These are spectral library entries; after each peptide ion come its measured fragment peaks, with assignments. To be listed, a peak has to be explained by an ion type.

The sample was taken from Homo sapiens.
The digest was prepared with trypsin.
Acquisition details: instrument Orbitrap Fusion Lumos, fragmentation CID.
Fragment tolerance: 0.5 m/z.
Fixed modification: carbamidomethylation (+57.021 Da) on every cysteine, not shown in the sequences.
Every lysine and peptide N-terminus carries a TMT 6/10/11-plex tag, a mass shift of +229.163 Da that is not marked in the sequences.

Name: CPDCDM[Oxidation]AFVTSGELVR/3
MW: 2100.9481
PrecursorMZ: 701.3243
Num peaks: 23
274.16 10 y2
387.25 7 y3
390.21 6 b1
512.92 48 b6(2+)
516.34 12 y4
548.43 66 b7(2+)
573.35 41 y5
602.32 5 b3
621.99 100 b8(2+)
660.46 27 y6
661.37 15 y6+i
671.57 92 b9(2+)
722.23 41 b10(2+)
761.40 60 y7
860.54 32 y8
1007.57 12 y9
1008.54 9 y9+i
1024.49 4 b6
1078.57 4 y10
1095.35 18 b7
1096.45 15 b7+i
1242.48 7 b8
1341.54 5 b9
Confidence in the match: confident

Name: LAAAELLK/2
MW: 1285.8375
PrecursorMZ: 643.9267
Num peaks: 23
315.32 22 a1
343.33 53 b1
376.32 76 y1
377.31 8 y1+i
386.34 11 a2
414.35 49 b2
485.38 60 b3
489.40 56 y2
556.46 51 b4
602.58 62 y3
603.70 6 y3+i
634.96 57 precursor-18(2+)
685.47 73 b5
686.33 7 b5+i
713.61 10 y4-18
731.52 43 y4
798.59 70 b6
802.59 68 y5
873.64 71 y6
874.52 5 y6+i
911.66 59 b7
944.67 100 y7
945.62 9 y7+i
Confidence in the match: confident

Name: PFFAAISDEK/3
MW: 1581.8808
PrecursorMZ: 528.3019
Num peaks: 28
310.81 3 y3(2+)
354.24 27 y4(2+)
376.31 50 y1
377.27 3 y1+i
382.27 26 b5(2+)
401.85 4 y5-18(2+)
410.78 11 y5(2+)
437.26 2 y6-18(2+)
438.82 100 b6(2+)
505.34 40 y2
506.36 3 y2+i
522.37 14 precursor-18(3+)
539.83 4 b8(2+)
602.37 9 y3-18
604.36 26 b9(2+)
620.40 43 y3
689.44 14 y4-18
690.49 2 y4-18+i
692.43 9 b4
693.42 1 b4+i
707.42 44 y4
708.40 3 y4+i
763.46 56 b5
764.41 9 b5+i
820.47 2 y5
876.60 32 b6
877.59 6 b6+i
963.61 4 b7
Confidence in the match: confident